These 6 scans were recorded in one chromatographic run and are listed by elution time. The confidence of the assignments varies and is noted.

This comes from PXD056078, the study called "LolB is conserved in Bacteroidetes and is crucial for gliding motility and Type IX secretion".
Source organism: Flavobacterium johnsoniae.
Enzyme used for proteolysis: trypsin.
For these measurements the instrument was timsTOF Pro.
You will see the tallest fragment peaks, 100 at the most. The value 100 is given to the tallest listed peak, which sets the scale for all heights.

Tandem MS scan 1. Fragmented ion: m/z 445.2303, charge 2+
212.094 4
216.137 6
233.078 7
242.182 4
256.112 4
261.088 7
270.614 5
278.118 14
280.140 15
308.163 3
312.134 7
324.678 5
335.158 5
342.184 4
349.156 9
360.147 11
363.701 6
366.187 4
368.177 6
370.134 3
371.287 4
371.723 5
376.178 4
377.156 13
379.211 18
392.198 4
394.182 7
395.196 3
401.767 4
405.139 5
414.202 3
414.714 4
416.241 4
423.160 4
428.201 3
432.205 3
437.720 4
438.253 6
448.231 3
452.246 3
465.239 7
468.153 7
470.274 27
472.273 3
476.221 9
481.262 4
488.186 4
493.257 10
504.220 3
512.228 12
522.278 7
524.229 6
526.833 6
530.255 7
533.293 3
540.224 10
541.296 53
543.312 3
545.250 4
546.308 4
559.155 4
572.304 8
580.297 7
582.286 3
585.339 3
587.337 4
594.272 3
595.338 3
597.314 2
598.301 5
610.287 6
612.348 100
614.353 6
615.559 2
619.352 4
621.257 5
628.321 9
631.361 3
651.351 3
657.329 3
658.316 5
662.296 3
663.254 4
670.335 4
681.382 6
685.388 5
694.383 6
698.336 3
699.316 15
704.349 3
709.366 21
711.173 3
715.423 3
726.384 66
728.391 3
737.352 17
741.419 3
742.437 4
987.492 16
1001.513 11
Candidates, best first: no confident match
Precursor neutral mass: 888.446 Da

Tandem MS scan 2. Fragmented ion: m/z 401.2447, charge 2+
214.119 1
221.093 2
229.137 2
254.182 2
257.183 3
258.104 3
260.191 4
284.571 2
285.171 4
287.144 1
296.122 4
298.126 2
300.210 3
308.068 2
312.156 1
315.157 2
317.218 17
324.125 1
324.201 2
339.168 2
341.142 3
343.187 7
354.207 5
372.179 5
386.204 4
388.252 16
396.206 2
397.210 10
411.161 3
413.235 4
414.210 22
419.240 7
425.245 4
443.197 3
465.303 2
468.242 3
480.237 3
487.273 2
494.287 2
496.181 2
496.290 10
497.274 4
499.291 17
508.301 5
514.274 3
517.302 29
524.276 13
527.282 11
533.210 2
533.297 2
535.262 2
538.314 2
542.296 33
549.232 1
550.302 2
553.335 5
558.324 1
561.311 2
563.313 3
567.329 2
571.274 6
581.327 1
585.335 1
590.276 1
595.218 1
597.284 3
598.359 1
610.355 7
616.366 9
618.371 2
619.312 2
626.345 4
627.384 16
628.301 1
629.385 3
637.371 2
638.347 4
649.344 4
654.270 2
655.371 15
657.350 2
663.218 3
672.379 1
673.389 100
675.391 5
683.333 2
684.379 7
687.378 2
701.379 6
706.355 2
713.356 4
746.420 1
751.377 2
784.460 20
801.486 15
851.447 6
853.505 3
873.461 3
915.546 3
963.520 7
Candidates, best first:
  KGVEAGIK (99%)
Modified residues: none; Monoisotopic mass: 800.4756 Da; Bond coverage: 7 of 7; Precursor neutral mass: 800.475 Da; Order not fixed by the main ion series: none
Marked peaks:
y3: 317.218
y4: 388.252
y5: 517.302
y6: 616.366
y7: 673.389
b6: 542.296
b7: 655.371
y5-H2O: 499.291
y6-H2O: 598.359
b4-NH3: 397.210
b5-NH3: 468.242
b6-H2O: 524.276
b7-H2O: 637.371
b7-NH3: 638.347
a7: 627.384
precursor: 801.486

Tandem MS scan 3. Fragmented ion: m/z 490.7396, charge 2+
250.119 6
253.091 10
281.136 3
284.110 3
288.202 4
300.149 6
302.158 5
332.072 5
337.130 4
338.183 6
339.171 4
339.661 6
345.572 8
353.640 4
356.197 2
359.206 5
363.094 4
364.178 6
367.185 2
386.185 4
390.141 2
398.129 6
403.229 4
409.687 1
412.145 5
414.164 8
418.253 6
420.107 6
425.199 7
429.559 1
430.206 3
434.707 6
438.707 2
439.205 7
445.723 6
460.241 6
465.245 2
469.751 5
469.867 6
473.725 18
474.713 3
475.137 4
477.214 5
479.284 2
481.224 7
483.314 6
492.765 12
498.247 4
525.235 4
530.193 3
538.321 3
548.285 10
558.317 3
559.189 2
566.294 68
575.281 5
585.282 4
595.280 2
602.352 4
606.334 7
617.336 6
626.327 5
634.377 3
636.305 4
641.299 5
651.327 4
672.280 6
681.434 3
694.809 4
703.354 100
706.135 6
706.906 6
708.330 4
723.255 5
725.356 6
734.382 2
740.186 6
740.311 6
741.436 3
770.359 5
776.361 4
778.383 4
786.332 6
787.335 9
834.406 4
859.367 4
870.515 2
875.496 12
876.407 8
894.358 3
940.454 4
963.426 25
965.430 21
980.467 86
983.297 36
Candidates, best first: none found
Precursor neutral mass: 979.465 Da

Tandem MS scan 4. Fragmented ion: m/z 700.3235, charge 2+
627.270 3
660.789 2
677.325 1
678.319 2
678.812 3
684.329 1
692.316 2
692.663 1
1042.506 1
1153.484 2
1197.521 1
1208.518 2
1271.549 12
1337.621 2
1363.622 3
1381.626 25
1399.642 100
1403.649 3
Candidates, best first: no confident match
Precursor neutral mass: 1398.632 Da

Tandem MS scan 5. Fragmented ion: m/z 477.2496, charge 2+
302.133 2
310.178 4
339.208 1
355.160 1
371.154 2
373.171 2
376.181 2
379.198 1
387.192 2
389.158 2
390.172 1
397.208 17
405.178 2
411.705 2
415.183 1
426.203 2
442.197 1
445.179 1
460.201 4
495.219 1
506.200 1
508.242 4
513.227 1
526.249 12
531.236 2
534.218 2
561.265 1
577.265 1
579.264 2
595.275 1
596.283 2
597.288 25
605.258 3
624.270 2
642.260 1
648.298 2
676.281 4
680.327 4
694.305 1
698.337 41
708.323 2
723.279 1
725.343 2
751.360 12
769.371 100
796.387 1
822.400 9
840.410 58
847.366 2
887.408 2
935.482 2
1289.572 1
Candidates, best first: unknown
Precursor neutral mass: 952.485 Da

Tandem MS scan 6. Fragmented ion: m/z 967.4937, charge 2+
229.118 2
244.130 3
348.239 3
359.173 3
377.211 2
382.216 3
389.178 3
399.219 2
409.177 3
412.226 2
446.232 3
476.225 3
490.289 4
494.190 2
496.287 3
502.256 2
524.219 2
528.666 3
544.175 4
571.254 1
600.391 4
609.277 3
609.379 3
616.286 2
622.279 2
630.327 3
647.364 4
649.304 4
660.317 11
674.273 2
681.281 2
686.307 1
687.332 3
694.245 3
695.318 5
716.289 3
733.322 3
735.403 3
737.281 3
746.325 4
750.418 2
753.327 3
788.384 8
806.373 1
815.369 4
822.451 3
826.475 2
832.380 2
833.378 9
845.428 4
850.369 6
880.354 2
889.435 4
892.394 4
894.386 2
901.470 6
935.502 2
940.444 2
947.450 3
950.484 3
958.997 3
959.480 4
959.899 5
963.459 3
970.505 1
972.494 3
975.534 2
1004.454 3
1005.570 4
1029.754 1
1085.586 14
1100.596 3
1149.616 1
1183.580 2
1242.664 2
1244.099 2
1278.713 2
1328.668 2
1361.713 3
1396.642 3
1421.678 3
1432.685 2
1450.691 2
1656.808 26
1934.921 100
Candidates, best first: unassigned
Precursor neutral mass: 1932.973 Da